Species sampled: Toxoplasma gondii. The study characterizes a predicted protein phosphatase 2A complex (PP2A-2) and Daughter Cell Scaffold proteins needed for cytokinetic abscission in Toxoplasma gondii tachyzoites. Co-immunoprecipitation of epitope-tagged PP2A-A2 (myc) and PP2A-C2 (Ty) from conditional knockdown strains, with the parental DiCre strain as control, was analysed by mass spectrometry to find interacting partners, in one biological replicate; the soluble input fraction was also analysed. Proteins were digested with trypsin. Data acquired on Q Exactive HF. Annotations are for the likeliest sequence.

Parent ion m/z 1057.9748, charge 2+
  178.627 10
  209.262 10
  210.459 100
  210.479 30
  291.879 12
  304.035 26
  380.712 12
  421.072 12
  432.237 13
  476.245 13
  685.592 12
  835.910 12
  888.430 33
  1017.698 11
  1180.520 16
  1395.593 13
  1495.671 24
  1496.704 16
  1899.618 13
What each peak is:
432.24: y4
888.43: y8
1180.52: y10
1495.67: y13
Interpretation: C[Carbamidomethyl]GSTTITDVYEPTEEGLDK 60%
Observed mass: 2113.935 Da